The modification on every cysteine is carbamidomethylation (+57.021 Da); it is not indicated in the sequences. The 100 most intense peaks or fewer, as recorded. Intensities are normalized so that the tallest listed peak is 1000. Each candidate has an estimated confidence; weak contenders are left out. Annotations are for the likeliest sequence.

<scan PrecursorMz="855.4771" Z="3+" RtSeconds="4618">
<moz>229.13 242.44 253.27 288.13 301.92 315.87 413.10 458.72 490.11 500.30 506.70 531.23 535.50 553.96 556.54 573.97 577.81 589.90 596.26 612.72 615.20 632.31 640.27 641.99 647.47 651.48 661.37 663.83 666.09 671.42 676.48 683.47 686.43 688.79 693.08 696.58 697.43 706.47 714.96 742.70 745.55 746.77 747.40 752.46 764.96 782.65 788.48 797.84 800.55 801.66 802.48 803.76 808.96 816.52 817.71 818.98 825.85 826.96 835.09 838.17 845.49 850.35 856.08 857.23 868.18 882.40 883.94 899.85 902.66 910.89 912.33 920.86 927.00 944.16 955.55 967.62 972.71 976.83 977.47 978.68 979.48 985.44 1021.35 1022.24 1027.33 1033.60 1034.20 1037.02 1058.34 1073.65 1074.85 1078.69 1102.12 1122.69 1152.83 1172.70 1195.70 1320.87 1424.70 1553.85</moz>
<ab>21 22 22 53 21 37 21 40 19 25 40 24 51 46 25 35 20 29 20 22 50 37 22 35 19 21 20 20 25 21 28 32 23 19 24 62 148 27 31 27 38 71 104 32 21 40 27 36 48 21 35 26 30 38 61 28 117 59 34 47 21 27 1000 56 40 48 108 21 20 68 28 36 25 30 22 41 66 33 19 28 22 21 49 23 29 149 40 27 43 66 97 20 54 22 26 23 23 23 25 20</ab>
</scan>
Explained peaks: y6 at 632.31, y7 +I at 745.55, y8 +G at 802.48, y10 +GL at 972.71, y11 +T at 1073.65, y12 +V at 1172.70, y18++ at 883.94, y21++ +DAL at 1033.60, b5 at 500.30, b6 +D at 615.20, b7 +A at 686.43, b10++ +LGR at 506.70, b13++ +PLV at 661.37, b15++ +AV at 746.77, b17++ +TG at 825.85, b18++ +L at 882.40, b19++ +G at 910.89, y10-NH3 at 955.55, b17-H2O++ at 816.52
Candidates:
* SSSTHDALGRPLVAVTGLGIVTSLGR 0.99
Mods: none | Molecular formula: C110H190N34O36 | Theoretical neutral mass: 2563.4082 Da | Mass error: +0.5 ppm | Intensity explained: 22% | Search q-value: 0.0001 | Residues the ladder does not order: S1-H5, G9-R10, P11-V13, V21-R26

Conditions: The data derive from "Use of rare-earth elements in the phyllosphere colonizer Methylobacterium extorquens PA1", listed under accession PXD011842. Species sampled: Methylorubrum extorquens PA1. Recorded for this sample: strain: PA1; material: bacterial cells. The digesting enzyme was trypsin. The mass spectrometer used was Orbitrap Fusion, with HCD as the fragmentation method. Expect fragment mass errors of up to 0.5 m/z.